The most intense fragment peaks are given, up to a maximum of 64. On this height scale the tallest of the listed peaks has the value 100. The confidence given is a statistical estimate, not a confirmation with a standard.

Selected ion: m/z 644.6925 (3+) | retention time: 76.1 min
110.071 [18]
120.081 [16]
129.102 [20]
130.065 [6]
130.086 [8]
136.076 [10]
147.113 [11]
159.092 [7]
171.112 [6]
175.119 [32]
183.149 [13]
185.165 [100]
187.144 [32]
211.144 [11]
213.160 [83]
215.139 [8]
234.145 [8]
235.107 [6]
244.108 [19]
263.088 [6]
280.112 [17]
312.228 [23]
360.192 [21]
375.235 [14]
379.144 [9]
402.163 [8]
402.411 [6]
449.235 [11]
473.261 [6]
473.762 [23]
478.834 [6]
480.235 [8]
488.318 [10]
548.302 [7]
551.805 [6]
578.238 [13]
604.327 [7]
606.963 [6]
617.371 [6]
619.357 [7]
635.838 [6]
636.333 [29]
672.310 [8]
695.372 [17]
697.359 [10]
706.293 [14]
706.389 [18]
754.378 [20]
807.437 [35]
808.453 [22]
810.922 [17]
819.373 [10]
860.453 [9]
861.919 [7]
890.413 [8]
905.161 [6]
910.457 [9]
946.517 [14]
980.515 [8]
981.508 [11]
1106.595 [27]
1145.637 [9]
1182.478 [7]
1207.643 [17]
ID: LVVLGDGATGK(gg)TSMLTVR - 0.99
PTMs: a diglycine remnant of ubiquitin on K11 | Elemental formula: C82H146N24O27S | Theoretical neutral mass: 1931.0510 Da | Mass error: +2.4 ppm | Bonds covered: 11 of 17 | From protein: GTP-binding protein RHO3 (A0A0F7SI86) | Species: Phaffia rhodozyma | Residues the ladder does not order: L1-V2, G5-A8, G10-K11, T16-V17
Fragment assignments: 185.165 a2 | 213.160 b2 | 807.437 y7 | 175.119 y1 | 187.144 LT-CO internal | 1106.595 y9 | 312.228 b3 | 808.453 b9-H2O | 754.378 y14++ | 706.389 y6 | 810.922 y15++ | 1207.643 y10 | 375.235 y3 | 488.318 y4 | 860.453 y16++ | 215.139 LT internal | 619.357 y5 | 604.327 y10++ | 171.112 LG internal

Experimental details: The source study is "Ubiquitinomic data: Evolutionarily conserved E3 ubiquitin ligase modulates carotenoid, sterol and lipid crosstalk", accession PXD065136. Sample source (organism): Phaffia rhodozyma. Sample conditions: strain: CBS 6938; genotype: wild type; material: cells; time: 12 h culture; extract: K-ε-GG ubiquitin remnant peptide enrichment. Protease for the digest: trypsin. Spectra from Q Exactive HF-X, fragmentation method HCD.